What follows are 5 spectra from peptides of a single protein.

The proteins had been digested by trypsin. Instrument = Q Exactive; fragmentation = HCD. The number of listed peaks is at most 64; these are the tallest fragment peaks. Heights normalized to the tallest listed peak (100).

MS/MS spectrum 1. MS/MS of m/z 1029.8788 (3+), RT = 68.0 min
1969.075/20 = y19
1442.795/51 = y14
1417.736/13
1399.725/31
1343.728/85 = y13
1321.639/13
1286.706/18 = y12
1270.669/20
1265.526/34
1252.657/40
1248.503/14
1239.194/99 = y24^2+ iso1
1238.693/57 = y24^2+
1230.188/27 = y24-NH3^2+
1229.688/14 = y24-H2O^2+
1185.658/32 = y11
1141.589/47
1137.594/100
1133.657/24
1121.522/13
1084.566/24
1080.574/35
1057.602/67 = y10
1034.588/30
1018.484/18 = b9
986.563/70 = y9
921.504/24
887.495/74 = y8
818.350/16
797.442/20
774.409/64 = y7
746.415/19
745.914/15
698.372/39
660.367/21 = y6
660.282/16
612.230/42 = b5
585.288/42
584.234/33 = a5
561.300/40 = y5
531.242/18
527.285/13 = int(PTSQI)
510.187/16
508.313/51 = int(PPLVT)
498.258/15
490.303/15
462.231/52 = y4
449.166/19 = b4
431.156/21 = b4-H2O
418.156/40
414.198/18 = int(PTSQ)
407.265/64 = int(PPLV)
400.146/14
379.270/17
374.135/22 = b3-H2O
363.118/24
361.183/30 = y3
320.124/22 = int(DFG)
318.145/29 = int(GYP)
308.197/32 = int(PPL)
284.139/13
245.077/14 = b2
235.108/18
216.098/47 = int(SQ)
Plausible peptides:
1. EDFGYPPLVTPTSQIVGTQAVLNVVTGER	very strong

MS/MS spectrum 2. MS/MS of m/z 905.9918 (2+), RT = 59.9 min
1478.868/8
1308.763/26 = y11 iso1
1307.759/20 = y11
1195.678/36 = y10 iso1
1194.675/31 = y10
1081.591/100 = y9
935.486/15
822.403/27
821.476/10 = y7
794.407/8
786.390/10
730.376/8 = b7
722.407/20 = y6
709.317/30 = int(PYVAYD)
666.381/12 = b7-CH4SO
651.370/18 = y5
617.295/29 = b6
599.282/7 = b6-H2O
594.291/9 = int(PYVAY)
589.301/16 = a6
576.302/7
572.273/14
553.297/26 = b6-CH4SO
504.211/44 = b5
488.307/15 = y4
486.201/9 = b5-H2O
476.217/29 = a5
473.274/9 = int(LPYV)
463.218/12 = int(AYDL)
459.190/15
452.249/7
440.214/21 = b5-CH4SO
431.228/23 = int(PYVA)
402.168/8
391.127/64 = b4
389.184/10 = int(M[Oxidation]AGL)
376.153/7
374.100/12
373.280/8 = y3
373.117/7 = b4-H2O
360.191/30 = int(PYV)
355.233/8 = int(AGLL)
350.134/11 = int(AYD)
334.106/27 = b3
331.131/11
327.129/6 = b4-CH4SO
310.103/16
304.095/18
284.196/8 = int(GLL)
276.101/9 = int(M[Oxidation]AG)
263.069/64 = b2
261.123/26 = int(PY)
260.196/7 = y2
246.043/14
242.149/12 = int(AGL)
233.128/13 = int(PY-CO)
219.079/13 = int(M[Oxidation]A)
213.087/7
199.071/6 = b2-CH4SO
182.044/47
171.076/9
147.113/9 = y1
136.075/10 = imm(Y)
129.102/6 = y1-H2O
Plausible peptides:
1. DM[Oxidation]AGLLLPYVAYDLIK	strong

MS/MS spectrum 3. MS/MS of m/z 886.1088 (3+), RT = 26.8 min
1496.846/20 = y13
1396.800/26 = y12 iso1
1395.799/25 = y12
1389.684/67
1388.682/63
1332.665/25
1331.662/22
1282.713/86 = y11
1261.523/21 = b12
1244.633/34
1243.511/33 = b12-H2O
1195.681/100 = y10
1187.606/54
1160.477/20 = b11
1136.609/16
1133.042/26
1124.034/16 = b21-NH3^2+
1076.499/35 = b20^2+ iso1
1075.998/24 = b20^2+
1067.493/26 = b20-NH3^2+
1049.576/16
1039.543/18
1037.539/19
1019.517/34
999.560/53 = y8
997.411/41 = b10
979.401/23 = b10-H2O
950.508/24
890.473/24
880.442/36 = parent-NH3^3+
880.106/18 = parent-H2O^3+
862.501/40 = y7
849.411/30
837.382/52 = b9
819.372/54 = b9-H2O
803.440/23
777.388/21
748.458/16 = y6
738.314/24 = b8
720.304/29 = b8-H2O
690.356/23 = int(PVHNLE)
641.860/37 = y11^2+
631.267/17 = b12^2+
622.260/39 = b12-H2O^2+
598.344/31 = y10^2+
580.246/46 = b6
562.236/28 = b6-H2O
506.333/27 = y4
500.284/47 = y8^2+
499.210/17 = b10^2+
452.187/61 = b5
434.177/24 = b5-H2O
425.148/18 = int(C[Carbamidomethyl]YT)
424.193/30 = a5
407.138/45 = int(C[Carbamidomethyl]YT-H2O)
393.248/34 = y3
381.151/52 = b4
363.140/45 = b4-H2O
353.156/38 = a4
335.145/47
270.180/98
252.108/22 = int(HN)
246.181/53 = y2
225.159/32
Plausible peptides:
1. EGGHAQGTVC[Carbamidomethyl]YTISPVHNLELFVK	very strong

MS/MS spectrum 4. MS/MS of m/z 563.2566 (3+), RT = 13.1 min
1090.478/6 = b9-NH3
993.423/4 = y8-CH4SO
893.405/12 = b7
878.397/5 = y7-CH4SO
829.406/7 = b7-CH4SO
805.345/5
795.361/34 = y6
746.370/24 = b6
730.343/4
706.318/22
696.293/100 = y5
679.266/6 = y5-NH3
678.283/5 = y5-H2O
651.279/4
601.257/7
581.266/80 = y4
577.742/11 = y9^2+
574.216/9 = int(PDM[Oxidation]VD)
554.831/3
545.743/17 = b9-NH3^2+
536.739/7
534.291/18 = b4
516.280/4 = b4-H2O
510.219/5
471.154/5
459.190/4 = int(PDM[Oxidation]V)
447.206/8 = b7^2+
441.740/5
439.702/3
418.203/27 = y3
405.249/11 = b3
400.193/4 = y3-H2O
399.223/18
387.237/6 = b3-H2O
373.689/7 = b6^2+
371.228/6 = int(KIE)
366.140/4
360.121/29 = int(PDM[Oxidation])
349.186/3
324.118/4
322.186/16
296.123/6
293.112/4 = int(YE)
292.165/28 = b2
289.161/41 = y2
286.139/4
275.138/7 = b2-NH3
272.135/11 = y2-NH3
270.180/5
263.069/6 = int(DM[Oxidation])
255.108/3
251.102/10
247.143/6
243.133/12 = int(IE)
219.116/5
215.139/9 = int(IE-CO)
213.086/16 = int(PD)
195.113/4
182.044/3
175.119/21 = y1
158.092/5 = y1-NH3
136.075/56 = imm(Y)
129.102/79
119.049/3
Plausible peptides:
1. YKIEPDM[Oxidation]VDYENR	very strong

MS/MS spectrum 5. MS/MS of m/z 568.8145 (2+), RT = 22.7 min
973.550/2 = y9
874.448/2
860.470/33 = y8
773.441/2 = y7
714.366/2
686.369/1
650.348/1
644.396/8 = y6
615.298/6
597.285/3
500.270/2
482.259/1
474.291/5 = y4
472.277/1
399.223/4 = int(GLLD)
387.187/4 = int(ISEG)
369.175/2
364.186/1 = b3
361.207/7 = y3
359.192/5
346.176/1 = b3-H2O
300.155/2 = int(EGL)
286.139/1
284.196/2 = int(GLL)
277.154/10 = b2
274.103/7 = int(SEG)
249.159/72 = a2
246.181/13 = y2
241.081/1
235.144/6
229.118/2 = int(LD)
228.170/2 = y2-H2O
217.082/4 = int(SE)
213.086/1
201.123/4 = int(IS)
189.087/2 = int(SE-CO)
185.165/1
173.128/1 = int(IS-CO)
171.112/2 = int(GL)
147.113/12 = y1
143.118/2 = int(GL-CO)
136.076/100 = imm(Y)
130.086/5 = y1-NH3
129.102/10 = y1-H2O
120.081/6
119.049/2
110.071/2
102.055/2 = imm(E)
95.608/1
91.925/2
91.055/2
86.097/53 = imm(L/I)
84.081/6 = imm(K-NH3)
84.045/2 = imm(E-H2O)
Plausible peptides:
1. YISEGLLDVK	very strong

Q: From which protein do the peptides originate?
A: Conserved carboxylase region (Cthe_0701, A3DDA7, Acetivibrio thermocellus).

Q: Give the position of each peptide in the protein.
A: EGGHAQGTVCYTISPVHNLELFVK (135-158), DMAGLLLPYVAYDLIK (175-190), YISEGLLDVK (277-286), EDFGYPPLVTPTSQIVGTQAVLNVVTGER (332-360), YKIEPDMVDYENR (449-461).

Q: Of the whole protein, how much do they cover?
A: 20%, that is 92 of 465 residues.